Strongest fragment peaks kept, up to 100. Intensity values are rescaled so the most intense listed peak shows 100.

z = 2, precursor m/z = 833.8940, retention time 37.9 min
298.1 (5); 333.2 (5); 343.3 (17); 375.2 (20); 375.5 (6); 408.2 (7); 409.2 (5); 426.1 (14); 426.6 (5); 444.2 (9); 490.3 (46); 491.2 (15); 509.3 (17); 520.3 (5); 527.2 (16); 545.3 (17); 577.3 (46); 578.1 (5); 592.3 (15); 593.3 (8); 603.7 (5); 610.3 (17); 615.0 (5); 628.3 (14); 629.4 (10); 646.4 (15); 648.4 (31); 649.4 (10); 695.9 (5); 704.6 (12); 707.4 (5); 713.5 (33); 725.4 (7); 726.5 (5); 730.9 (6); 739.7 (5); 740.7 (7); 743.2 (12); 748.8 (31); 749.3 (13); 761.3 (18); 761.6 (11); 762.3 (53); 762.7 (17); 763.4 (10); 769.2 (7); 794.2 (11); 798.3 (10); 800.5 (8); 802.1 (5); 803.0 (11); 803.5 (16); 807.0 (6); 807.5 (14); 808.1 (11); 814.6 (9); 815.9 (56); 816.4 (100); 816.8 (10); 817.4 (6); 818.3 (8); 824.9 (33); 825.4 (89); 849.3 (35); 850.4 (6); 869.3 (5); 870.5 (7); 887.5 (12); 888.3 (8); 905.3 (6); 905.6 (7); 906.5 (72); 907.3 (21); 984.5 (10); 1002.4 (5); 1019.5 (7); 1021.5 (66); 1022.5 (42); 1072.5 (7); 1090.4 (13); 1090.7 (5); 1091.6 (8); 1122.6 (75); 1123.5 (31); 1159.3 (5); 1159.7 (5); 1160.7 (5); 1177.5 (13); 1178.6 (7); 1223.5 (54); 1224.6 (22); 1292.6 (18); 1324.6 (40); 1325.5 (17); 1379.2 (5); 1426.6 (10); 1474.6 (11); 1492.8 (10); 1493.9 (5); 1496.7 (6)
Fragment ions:
1122.6	y11+
906.5	y9+
1021.5	y10+
1223.5	y12+
762.3	y7+
490.3	y4+
577.3	y5+
1022.5	y10+ isotope
1324.6	y13+
849.3	y8+
824.9	prec-H2O++
713.5	y14++
1123.5	y11+ isotope
748.8	y15++
648.4	y6+
1224.6	y12+ isotope
375.2	y3+
1292.6	b14+
761.3	b8+
343.3	b4+
1325.5	y13+ isotope
545.3	b6+
527.2	b6-H2O+
491.2	y4+ isotope
646.4	b7+
628.3	b7-H2O+
1177.5	b13+
1090.4	b12+
887.5	b10-H2O+
1492.8	b16+
649.4	y6+ isotope
444.2	b5+
818.3	b9+
800.5	b9-H2O+
1178.6	b13+ isotope
1072.5	b12-H2O+
1019.5	b11+
1496.7	y15+
850.4	y8+ isotope
905.3	b10+
1493.9	b16+ isotope
1002.4	b11-NH3+
1159.7	b13-H2O+
Match: AVATTTTDGSNASDSLR
Confidence: confident
Modified residues: none
Calculated monoisotopic mass: 1665.7806 Da
Precursor error: -4.3 ppm
Share of listed intensity explained: 59%
Bond coverage: 14 of 16
Source protein: RRM domain-containing protein (AB1Y20_020803, A0AB34JYN6)
Location: 383-399
Taxon: Prymnesium parvum
Neutral mass: 1665.773 Da
Order not fixed by the main ion series: A1-V2, S15-L16

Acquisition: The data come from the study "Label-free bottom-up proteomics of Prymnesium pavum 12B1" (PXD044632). Organism(s): Prymnesium parvum. Recorded for this sample: strain: 12B1; material: lyophilized cell pellet; extract: tryptic peptides (urea/SDS lysate). Proteolysis: trypsin. How were the spectra acquired? On Orbitrap Fusion, using CID. Fragments were measured at unit resolution, so match them within 0.5 m/z.